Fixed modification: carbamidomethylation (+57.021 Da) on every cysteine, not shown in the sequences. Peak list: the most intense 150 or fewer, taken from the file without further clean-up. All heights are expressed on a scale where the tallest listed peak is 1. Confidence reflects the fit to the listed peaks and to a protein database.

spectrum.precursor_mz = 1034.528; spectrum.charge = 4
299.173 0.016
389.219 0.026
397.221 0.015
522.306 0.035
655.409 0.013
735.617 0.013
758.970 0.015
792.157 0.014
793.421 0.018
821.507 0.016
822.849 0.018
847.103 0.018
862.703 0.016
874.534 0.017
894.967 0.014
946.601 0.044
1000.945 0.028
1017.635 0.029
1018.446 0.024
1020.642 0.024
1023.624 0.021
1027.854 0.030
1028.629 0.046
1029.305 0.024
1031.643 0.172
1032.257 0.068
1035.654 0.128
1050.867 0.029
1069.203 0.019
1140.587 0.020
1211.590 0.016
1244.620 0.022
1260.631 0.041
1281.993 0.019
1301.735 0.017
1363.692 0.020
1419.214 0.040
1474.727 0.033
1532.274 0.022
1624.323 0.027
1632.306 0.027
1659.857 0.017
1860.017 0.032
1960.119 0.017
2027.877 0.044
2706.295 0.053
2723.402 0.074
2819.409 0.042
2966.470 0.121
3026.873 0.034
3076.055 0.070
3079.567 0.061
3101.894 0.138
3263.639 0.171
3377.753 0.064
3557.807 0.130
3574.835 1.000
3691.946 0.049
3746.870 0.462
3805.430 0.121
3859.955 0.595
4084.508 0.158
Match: FQLGDPTLNALEIWGAEYQESNALLLRPSDRDFLSR
Assignment confidence: 90%
Molecular formula: C185H284N50O58
Share of listed intensity explained: 59%
Cleavages seen: 9 of 35
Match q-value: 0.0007
Source protein: Phosphoribosylformylglycinamidine synthase (Pfas, D4AB17)
Protein's organism: Rattus norvegicus
Neutral mass: 4134.083 Da
Peak labels: 522.306 = y4; 793.421 = y6; 397.221 = y6(2+); 1860.017 = y16; 1140.587 = y19(2+); 2723.402 = y23; 3263.639 = y28; 1632.306 = y28(2+); 3574.835 = y31; 3746.870 = y33; 3859.955 = y34; 389.219 = b3; 1260.631 = y22-NH3(2+); 2706.295 = y23-NH3; 2819.409 = y24-NH3; 1474.727 = y25-NH3(2+); 3557.807 = y31-NH3; 299.173 = int(QLG)

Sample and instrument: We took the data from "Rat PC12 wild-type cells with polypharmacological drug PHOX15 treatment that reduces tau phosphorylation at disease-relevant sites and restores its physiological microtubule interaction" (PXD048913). Sample origin: Rattus norvegicus. The enzyme used for digestion was trypsin. Run on Q Exactive.